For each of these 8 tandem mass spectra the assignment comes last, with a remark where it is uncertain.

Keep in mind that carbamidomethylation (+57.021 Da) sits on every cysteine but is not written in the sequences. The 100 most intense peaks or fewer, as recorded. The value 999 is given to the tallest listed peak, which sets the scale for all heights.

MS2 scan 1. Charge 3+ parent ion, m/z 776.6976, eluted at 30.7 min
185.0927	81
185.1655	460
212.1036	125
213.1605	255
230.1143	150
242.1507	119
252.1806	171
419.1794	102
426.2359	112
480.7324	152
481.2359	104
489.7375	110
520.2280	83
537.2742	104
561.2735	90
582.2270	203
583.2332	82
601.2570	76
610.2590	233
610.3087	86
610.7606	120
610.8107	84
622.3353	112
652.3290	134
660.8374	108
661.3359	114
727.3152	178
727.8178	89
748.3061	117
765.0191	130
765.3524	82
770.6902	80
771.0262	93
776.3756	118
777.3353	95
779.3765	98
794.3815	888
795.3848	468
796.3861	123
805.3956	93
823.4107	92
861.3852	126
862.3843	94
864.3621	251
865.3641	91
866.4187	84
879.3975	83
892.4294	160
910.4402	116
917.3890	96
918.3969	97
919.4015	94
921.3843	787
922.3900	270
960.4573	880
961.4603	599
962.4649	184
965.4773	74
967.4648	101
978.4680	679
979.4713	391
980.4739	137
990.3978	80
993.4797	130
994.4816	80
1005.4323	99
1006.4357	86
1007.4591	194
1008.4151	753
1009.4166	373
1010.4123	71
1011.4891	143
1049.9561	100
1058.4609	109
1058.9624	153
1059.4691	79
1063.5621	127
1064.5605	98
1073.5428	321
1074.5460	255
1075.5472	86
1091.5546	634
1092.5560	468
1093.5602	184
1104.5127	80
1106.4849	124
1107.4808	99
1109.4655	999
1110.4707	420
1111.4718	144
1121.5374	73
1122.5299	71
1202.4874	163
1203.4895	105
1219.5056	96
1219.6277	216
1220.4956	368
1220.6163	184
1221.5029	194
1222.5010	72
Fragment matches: 1007.4591 is y10, 213.1605 is b2 +VL, 622.3353 is b6, 794.3815 is b8 +GD, 978.4680 is b10 +PS, 489.7375 is b10++, 1091.5546 is b11 +I, 610.3087 is b12++ +Q, 660.8374 is b13++ +T, 960.4573 is b10-H2O, 480.7324 is b10-H2O++, 1073.5428 is b11-H2O, 537.2742 is b11-H2O++, 185.1655 is a2, 1063.5621 is a11, 776.3756 is parent+++, 426.2359 is PSIQ internal, 481.2359 is b10-H2O++ isotope, 610.8107 is b12++ isotope, 661.3359 is b13++ isotope, 795.3848 is b8 isotope, 796.3861 is b8 2nd isotope, 961.4603 is b10-H2O isotope, 962.4649 is b10-H2O 2nd isotope, 979.4713 is b10 isotope, 980.4739 is b10 2nd isotope, 1064.5605 is a11 isotope, 1074.5460 is b11-H2O isotope, 1075.5472 is b11-H2O 2nd isotope, 1092.5560 is b11 isotope, 1093.5602 is b11 2nd isotope
Putative IDs:
#1 VLSANHGDPSIQTSGSEQTSPKS picked at isotope +1 [85%]
PTMs: none

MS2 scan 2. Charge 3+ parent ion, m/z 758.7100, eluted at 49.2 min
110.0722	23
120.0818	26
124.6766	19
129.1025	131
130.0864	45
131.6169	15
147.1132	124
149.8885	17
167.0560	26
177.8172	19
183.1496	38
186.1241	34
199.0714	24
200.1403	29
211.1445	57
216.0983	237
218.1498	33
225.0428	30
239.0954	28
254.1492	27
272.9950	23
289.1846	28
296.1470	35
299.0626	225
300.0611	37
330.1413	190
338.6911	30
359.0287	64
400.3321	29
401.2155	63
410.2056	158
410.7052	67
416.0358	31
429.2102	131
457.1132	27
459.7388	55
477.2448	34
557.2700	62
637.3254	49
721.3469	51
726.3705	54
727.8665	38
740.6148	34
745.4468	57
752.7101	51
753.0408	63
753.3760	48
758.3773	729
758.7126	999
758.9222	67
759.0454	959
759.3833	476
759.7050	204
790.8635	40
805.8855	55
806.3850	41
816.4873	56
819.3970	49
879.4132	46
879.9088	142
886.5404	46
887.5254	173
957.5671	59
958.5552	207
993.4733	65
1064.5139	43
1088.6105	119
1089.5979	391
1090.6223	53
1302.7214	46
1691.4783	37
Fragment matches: 1064.5139 is b21++, 752.7101 is parent-H2O+++, 758.7126 is parent+++, 753.0408 is parent-H2O+++ isotope, 753.3760 is parent-H2O+++ 2nd isotope, 759.0454 is parent+++ isotope, 759.3833 is parent+++ 2nd isotope
Putative IDs:
#1 MPGASGKQLNNAM[Oxidation]AAARNKEAQ [40%]
#2 M[Oxidation]PGASGKQLNNAMAAARNKEAQ [20%]
#3 WKPPQGTDSIKMENGQSTAAK [15%]

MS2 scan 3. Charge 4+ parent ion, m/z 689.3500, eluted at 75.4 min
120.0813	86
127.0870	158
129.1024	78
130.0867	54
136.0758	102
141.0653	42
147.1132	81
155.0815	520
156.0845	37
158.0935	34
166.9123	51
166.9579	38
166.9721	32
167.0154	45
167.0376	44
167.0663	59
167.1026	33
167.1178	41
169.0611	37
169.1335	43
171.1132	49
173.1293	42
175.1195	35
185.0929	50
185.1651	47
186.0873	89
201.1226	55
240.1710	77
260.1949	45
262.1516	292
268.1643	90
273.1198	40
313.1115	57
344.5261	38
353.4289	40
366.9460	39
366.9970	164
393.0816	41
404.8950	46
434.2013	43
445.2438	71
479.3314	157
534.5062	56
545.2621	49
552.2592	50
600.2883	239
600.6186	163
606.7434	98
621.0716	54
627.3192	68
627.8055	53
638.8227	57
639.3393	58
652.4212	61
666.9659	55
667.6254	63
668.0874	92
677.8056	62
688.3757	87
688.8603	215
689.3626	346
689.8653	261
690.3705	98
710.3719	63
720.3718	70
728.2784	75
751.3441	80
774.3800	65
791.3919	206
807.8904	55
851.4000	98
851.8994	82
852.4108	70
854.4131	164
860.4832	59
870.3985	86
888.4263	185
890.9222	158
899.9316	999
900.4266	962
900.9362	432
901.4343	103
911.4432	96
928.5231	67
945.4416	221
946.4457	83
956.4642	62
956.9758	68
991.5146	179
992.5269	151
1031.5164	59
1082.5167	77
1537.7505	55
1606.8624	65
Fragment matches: 175.1195 is y1 +R, 262.1516 is y2 +S, 434.2013 is y4 +GD, 888.4263 is y8, 945.4416 is y9 +G, 1082.5167 is y10 +H, 677.8056 is y13++ +SGQ, 751.3441 is y14++ +F, 807.8904 is y15++ +L, 851.4000 is y16++ +S, 899.9316 is y17++ +P, 600.2883 is y17+++, 956.4642 is y18++ +I, 158.0935 is y1-NH3, 870.3985 is y8-H2O, 890.9222 is y17-H2O++, 268.1643 is GPI internal, 273.1198 is SGQ internal, 445.2438 is PSLF internal, 120.0813 is imm. F, 136.0758 is imm. Y, 600.6186 is y17+++ isotope, 851.8994 is y16++ isotope, 900.4266 is y17++ isotope, 900.9362 is y17++ 2nd isotope, 901.4343 is y17++ 3rd isotope, 946.4457 is y9 isotope
Putative IDs:
#1 RFGAQ[Deamidated]KGPIPSLFSGQHGPPPYGDSR [75%]
#2 RFGAQKGPIPSLFSGQHGPPPYGDSR picked at isotope +1 [10%]

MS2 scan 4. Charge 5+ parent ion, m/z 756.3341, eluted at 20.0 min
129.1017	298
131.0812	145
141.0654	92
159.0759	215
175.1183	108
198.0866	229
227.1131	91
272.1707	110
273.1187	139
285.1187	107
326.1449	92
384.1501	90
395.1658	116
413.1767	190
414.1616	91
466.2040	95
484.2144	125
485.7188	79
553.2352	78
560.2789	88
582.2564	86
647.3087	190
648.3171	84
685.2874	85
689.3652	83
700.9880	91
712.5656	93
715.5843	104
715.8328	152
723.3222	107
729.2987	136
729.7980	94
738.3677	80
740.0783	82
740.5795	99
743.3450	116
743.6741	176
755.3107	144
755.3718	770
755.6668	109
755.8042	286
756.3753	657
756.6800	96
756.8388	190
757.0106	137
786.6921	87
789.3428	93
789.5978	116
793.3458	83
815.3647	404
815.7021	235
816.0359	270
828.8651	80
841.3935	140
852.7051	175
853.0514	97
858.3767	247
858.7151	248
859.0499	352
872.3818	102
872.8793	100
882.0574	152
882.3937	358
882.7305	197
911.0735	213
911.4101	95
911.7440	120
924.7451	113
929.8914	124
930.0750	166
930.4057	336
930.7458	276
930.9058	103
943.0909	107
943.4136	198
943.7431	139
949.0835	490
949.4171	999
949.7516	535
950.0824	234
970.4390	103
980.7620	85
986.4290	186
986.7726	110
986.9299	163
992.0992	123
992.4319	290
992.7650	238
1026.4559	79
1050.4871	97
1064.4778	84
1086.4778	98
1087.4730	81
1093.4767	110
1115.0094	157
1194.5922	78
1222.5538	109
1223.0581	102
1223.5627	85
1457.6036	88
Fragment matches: 175.1183 is y1 +R, 272.1707 is y2 +P, 560.2789 is y5 +NSS, 647.3087 is y6 +S, 841.3935 is y8 +GH, 970.4390 is y9 +E, 485.7188 is y9++, 1457.6036 is y13, 729.2987 is y13++, 793.3458 is y14++ +K, 872.3818 is y16++ +AS, 929.8914 is y17++ +D, 986.4290 is y18++ +I, 1050.4871 is y19++ +K, 743.3450 is y21+++ +GA, 1222.5538 is y23++ +SE, 815.3647 is y23+++, 858.3767 is y24+++ +E, 882.0574 is y25+++ +A, 911.0735 is y26+++ +S, 930.0750 is y27+++ +G, 949.0835 is y28+++ +G, 992.0992 is y29+++ +E, 159.0759 is b2 +GT, 273.1187 is b4 +GG, 141.0654 is b2-H2O, 198.0866 is b3-H2O, 413.1767 is b6-H2O, 484.2144 is b7-H2O, 685.2874 is b10-H2O, 131.0812 is a2, 648.3171 is y6 isotope, 729.7980 is y13++ isotope, 743.6741 is y21+++ isotope, 815.7021 is y23+++ isotope, 816.0359 is y23+++ 2nd isotope, 858.7151 is y24+++ isotope, 859.0499 is y24+++ 2nd isotope, 872.8793 is y16++ isotope, 882.3937 is y25+++ isotope, 882.7305 is y25+++ 2nd isotope, 911.4101 is y26+++ isotope, 911.7440 is y26+++ 2nd isotope, 930.4057 is y27+++ isotope, 930.7458 is y27+++ 2nd isotope, 949.4171 is y28+++ isotope, 949.7516 is y28+++ 2nd isotope, 950.0824 is y28+++ 3rd isotope, 986.9299 is y18++ isotope, 992.4319 is y29+++ isotope, 992.7650 is y29+++ 2nd isotope, 1223.0581 is y23++ isotope, 1223.5627 is y23++ 2nd isotope
Putative IDs:
#1 GTGGGTASGGTEGGSAESEGAKIDASKNEEDEGHSNSSPR [99%]
PTMs: none
Mass error: +2.9 ppm

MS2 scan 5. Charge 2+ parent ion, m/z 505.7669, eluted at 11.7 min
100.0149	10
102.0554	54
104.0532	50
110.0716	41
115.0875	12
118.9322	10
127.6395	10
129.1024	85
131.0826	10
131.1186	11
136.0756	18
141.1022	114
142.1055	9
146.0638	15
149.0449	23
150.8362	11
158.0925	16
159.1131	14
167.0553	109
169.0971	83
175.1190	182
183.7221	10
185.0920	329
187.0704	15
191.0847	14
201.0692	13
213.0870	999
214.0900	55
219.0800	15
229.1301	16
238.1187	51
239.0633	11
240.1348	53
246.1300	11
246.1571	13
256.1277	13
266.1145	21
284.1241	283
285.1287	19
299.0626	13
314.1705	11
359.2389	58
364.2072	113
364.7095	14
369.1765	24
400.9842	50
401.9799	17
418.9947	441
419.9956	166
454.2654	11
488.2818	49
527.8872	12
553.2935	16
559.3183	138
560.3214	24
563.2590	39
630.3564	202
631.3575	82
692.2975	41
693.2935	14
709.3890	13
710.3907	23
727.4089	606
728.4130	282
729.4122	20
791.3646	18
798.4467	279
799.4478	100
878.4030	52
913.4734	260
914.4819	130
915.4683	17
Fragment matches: 175.1190 is y1 +R, 246.1571 is y2 +A, 359.2389 is y3 +L, 488.2818 is y4 +Q[Deamidated], 559.3183 is y5 +A, 630.3564 is y6 +A, 727.4089 is y7 +P, 364.2072 is y7++, 798.4467 is y8 +A, 913.4734 is y9 +D, 213.0870 is b2 +PD, 284.1241 is b3 +A, 158.0925 is y1-NH3, 229.1301 is y2-NH3, 266.1145 is b3-H2O, 185.0920 is a2, 256.1277 is a3, 141.1022 is AP-CO internal, 169.0971 is AP internal, 187.0704 is DA internal, 240.1348 is APA internal, 314.1705 is AQ[Deamidated]L internal, 369.1765 is PAAQ[Deamidated] internal, 553.2935 is PAAQ[Deamidated]LA internal, 142.1055 is AP-CO internal isotope, 214.0900 is b2 isotope, 285.1287 is b3 isotope, 364.7095 is y7++ isotope, 560.3214 is y5 isotope, 631.3575 is y6 isotope, 728.4130 is y7 isotope, 729.4122 is y7 2nd isotope, 799.4478 is y8 isotope, 914.4819 is y9 isotope
Putative IDs:
#1 PDAPAAQ[Deamidated]LAR [99%]
PTMs: deamidation on Q7
Mass error: -0.0 ppm

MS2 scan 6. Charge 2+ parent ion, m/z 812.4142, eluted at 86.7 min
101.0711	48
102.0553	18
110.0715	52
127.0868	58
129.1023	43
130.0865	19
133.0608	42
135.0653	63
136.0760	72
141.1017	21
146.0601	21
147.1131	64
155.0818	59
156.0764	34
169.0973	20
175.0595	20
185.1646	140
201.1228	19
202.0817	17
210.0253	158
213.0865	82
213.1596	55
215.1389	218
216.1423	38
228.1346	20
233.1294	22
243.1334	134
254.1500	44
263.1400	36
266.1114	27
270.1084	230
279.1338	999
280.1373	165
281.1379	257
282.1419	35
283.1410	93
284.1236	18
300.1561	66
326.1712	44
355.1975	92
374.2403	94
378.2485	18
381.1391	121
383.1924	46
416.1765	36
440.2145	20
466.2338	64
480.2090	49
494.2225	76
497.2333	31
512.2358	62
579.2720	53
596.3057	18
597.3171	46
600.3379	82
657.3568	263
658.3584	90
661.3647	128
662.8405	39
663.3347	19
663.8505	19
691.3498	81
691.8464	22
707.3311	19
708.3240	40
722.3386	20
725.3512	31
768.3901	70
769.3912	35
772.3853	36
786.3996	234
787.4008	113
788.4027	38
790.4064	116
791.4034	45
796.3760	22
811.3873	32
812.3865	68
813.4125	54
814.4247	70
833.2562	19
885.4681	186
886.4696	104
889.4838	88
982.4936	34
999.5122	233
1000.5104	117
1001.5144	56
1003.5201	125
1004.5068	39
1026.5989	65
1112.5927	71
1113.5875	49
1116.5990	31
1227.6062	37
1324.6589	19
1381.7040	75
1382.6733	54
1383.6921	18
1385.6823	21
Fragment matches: 147.1131 is y1 +K, 374.2403 is y4 +GGL, 600.3379 is y6 +PE, 657.3568 is y7 +G, 786.3996 is y8 +E, 885.4681 is y9 +V, 999.5122 is y10 +N, 1112.5927 is y11 +L, 662.8405 is y13++ +PD, 1381.7040 is y14 +G, 691.3498 is y14++, 243.1334 is b2 +IE, 300.1561 is b3 +G, 512.2358 is b5 +PD, 129.1023 is y1-H2O, 130.0865 is y1-NH3, 768.3901 is y8-H2O, 982.4936 is y10-NH3, 494.2225 is b5-H2O, 722.3386 is b7-NH3, 215.1389 is a2, 228.1346 is GGL internal, 266.1114 is EGP-H2O internal, 270.1084 is GPD internal, 284.1236 is EGP internal, 326.1712 is PDL internal, 383.1924 is GPDL internal, 440.2145 is PDLN internal, 102.0553 is imm. E, 216.1423 is a2 isotope, 658.3584 is y7 isotope, 691.8464 is y14++ isotope, 769.3912 is y8-H2O isotope, 787.4008 is y8 isotope, 788.4027 is y8 2nd isotope, 886.4696 is y9 isotope, 1000.5104 is y10 isotope, 1001.5144 is y10 2nd isotope, 1113.5875 is y11 isotope
Putative IDs:
#1 IEGPDLNVEGPEGGLK [99%]
PTMs: none
Mass error: -0.8 ppm

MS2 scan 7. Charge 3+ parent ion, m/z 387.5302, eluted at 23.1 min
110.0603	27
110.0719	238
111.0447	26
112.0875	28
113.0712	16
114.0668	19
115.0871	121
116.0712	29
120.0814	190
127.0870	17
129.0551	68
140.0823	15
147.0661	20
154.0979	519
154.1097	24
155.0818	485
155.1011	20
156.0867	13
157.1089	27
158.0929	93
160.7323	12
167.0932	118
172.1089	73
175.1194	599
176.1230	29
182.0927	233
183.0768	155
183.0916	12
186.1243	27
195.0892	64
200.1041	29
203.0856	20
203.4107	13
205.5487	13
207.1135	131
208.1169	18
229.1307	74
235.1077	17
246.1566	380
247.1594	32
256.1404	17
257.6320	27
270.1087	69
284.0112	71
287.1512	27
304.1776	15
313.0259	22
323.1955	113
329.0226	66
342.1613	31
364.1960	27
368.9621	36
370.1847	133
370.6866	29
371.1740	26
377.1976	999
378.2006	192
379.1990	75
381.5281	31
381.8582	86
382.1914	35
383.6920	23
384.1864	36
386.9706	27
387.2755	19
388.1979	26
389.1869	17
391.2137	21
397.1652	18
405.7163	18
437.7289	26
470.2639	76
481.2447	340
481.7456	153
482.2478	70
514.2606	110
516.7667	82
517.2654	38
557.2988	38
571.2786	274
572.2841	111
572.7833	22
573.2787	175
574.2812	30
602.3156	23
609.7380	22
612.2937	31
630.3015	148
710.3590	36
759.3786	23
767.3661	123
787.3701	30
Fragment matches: 175.1194 is y1 +R, 246.1566 is y2 +A, 377.1976 is y3 +M, 514.2606 is y4 +H, 257.6320 is y4++, 571.2786 is y5 +G, 364.1960 is y6++ +R, 437.7289 is y7++ +F, 481.2447 is y8++ +S, 516.7667 is y9++ +A, 200.1041 is b2 +QA, 157.1089 is y1-H2O, 158.0929 is y1-NH3, 229.1307 is y2-NH3, 710.3590 is y6-NH3, 182.0927 is b2-H2O, 183.0768 is b2-NH3, 270.1087 is b3-NH3, 573.2787 is b5-NH3, 630.3015 is b6-NH3, 767.3661 is b7-NH3, 383.6920 is b7-H2O++, 384.1864 is b7-NH3++, 172.1089 is a2, 381.5281 is parent-H2O+++, 381.8582 is parent-NH3+++, 167.0932 is GH-CO internal, 195.0892 is GH internal, 203.0856 is MA internal, 207.1135 is SF-CO internal, 235.1077 is SF internal, 304.1776 is FR internal, 397.1652 is GHMA internal, 110.0719 is imm. H, 112.0875 is imm. R-NH3, 120.0814 is imm. F, 176.1230 is y1 isotope, 208.1169 is SF-CO internal isotope, 247.1594 is y2 isotope, 378.2006 is y3 isotope, 382.1914 is parent-NH3+++ isotope, 481.7456 is y8++ isotope, 482.2478 is y8++ 2nd isotope, 517.2654 is y9++ isotope, 572.2841 is y5 isotope, 574.2812 is b5-NH3 isotope
Putative IDs:
#1 QASFRGHMAR [99%]
PTMs: none
Mass error: +1.6 ppm

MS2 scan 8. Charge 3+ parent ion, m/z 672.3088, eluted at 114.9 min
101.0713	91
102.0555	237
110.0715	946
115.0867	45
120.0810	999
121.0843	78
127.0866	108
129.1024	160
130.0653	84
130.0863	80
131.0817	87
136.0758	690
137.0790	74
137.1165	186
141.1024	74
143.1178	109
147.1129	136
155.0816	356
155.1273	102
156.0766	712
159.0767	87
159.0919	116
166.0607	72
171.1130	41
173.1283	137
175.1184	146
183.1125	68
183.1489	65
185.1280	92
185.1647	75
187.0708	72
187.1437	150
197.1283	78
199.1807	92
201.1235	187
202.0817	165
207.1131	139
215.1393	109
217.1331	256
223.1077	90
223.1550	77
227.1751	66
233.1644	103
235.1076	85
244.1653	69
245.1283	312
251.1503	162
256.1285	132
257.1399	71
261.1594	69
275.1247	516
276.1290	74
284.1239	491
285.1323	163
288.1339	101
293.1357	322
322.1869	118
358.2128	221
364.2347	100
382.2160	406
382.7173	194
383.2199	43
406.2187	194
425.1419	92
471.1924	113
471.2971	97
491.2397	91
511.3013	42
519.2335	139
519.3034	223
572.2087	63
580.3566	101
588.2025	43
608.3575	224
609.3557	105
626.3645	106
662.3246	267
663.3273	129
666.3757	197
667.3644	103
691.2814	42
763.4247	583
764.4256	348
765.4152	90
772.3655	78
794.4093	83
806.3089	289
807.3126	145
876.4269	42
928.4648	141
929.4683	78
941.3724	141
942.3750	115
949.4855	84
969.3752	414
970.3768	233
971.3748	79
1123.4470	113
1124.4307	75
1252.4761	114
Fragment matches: 156.0766 is y1 +H, 293.1357 is y2 +H, 406.2187 is y3 +L, 519.3034 is y4 +I, 666.3757 is y5 +F, 763.4247 is y6 +P, 382.2160 is y6++, 949.4855 is y8 +GE, 235.1076 is b2 +AY, 519.2335 is b4 +FH, 691.2814 is b6 +N[Deamidated]G, 806.3089 is b7 +D, 969.3752 is b8 +Y, 1123.4470 is b10 +PG, 1252.4761 is b11 +E, 275.1247 is y2-H2O, 207.1131 is a2, 491.2397 is a4, 941.3724 is a8, 127.0866 is PG-CO internal, 155.0816 is PG internal, 159.0767 is GE-CO internal, 187.0708 is GE internal, 199.1807 is IL-CO internal, 217.1331 is PF-CO internal, 223.1550 is LH-CO internal, 227.1751 is IL internal, 233.1644 is FI-CO internal, 245.1283 is PF internal, 251.1503 is LH internal, 257.1399 is FH-CO internal, 261.1594 is FI internal, 284.1239 is PGE internal, 285.1323 is FH internal, 358.2128 is PFI internal, 364.2347 is ILH internal, 425.1419 is HN[Deamidated]GD internal, 471.2971 is PFIL internal, 511.3013 is FILH internal, 608.3575 is PFILH internal, 102.0555 is imm. E, 110.0715 is imm. H, 120.0810 is imm. F, 136.0758 is imm. Y, 121.0843 is imm. F isotope, 137.0790 is imm. Y isotope, 276.1290 is y2-H2O isotope, 382.7173 is y6++ isotope, 383.2199 is y6++ 2nd isotope, 609.3557 is PFILH internal isotope, 764.4256 is y6 isotope, 807.3126 is b7 isotope, 942.3750 is a8 isotope, 970.3768 is b8 isotope, 971.3748 is b8 2nd isotope
Putative IDs:
#1 AYFHN[Deamidated]GDYPGEPFILHH [99%]
PTMs: deamidation on N5
Mass error: +1.8 ppm

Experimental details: The analysed material came from Homo sapiens. Fragmented by HCD.